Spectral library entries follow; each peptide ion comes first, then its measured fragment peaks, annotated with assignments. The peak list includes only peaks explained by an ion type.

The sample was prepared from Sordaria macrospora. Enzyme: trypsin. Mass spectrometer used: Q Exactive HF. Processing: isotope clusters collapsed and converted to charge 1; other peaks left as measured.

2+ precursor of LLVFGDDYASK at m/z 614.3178
- mass: 199.181, ab: 100, assignment: a_2
- mass: 227.176, ab: 100, assignment: b_2
- mass: 86.097, ab: 89, assignment: imm. L/I
- mass: 1001.458, ab: 49, assignment: y_9
- mass: 755.322, ab: 46, assignment: y_7
- mass: 902.386, ab: 44, assignment: y_8
- mass: 120.081, ab: 24, assignment: imm. F
- mass: 219.150, ab: 19, assignment: internal VF-CO
- mass: 136.076, ab: 18, assignment: imm. Y
- mass: 468.246, ab: 15, assignment: y_4
- mass: 326.244, ab: 12, assignment: b_3
- mass: 583.271, ab: 11, assignment: y_5
- mass: 234.145, ab: 10, assignment: y_2
- mass: 207.113, ab: 10, assignment: internal YA-CO
- mass: 185.166, ab: 9, assignment: internal LV-CO
- mass: 129.103, ab: 8, assignment: y_1-H2O
- mass: 235.108, ab: 8, assignment: internal YA
- mass: 147.113, ab: 8, assignment: y_1
- mass: 173.056, ab: 6, assignment: internal GD
- mass: 435.150, ab: 6, assignment: internal FGDD
- mass: 130.087, ab: 6, assignment: y_1-NH3
- mass: 247.144, ab: 5, assignment: internal VF
- mass: 213.160, ab: 4, assignment: internal LV
- mass: 698.304, ab: 3, assignment: y_6
- mass: 350.136, ab: 3, assignment: internal DYA
How sure: 0.99

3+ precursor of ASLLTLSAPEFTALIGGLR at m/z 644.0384
- mass: 402.247, ab: 100, assignment: y_4
- mass: 515.331, ab: 83, assignment: y_5
- mass: 628.415, ab: 66, assignment: y_6
- mass: 1173.667, ab: 55, assignment: y_11
- mass: 254.150, ab: 51, assignment: b_3-H2O
- mass: 699.452, ab: 50, assignment: y_7
- mass: 800.501, ab: 39, assignment: y_8
- mass: 947.571, ab: 30, assignment: y_9
- mass: 227.103, ab: 26, assignment: internal PE
- mass: 215.139, ab: 25, assignment: internal LT
- mass: 1155.650, ab: 24, assignment: y_11-H2O
- mass: 199.181, ab: 21, assignment: internal LL-CO
- mass: 272.160, ab: 20, assignment: b_3
- mass: 345.224, ab: 18, assignment: y_3
- mass: 175.119, ab: 17, assignment: y_1
- mass: 468.279, ab: 17, assignment: b_5-H2O
- mass: 227.176, ab: 14, assignment: internal LL
- mass: 187.145, ab: 12, assignment: internal LT-CO
- mass: 199.108, ab: 11, assignment: internal PE-CO
- mass: 374.172, ab: 11, assignment: internal PEF
- mass: 498.302, ab: 9, assignment: y_5-NH3
- mass: 1331.738, ab: 8, assignment: y_13
- mass: 228.135, ab: 8, assignment: internal IGG
- mass: 1076.611, ab: 7, assignment: y_10
- mass: 475.221, ab: 7, assignment: internal PEFT
- mass: 739.431, ab: 6, assignment: b_8-H2O
- mass: 581.368, ab: 6, assignment: b_6-H2O
- mass: 159.077, ab: 5, assignment: b_2
- mass: 599.380, ab: 5, assignment: b_6
- mass: 486.296, ab: 5, assignment: b_5
- mass: 298.139, ab: 4, assignment: internal APE
- mass: 158.093, ab: 3, assignment: y_1-NH3
How sure: 0.99

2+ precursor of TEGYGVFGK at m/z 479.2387
- mass: 120.081, ab: 100, assignment: imm. F
- mass: 129.103, ab: 45, assignment: y_1-H2O
- mass: 203.103, ab: 31, assignment: a_2
- mass: 147.113, ab: 19, assignment: y_1
- mass: 72.082, ab: 17, assignment: imm. V
- mass: 351.204, ab: 17, assignment: y_3
- mass: 84.082, ab: 15, assignment: imm. K-NH3
- mass: 136.076, ab: 15, assignment: imm. Y
- mass: 727.378, ab: 14, assignment: y_7
- mass: 204.135, ab: 11, assignment: y_2
- mass: 130.087, ab: 11, assignment: y_1-NH3
- mass: 74.061, ab: 9, assignment: a_1
- mass: 231.097, ab: 9, assignment: b_2
- mass: 84.045, ab: 9, assignment: imm. E-H2O
- mass: 102.055, ab: 8, assignment: imm. E
- mass: 507.292, ab: 5, assignment: y_5
- mass: 670.355, ab: 3, assignment: y_6
- mass: 186.124, ab: 3, assignment: y_2-H2O
- mass: 361.184, ab: 3, assignment: internal GVFG
How sure: 0.99

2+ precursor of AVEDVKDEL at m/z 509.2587
- mass: 143.118, ab: 100, assignment: a_2
- mass: 72.082, ab: 46, assignment: imm. V
- mass: 171.113, ab: 39, assignment: b_2
- mass: 86.097, ab: 25, assignment: imm. L/I
- mass: 504.268, ab: 12, assignment: y_4
- mass: 603.335, ab: 9, assignment: y_5
- mass: 102.055, ab: 9, assignment: imm. E
- mass: 84.081, ab: 9, assignment: imm. K-NH3
- mass: 847.410, ab: 9, assignment: y_7
- mass: 84.045, ab: 8, assignment: imm. E-H2O
- mass: 132.102, ab: 7, assignment: y_1
- mass: 829.400, ab: 5, assignment: y_7-H2O
- mass: 344.144, ab: 5, assignment: internal VED
- mass: 718.358, ab: 5, assignment: y_6
- mass: 243.136, ab: 4, assignment: y_2-H2O
- mass: 343.197, ab: 4, assignment: internal DVK
- mass: 472.238, ab: 2, assignment: internal EDVK
How sure: 0.99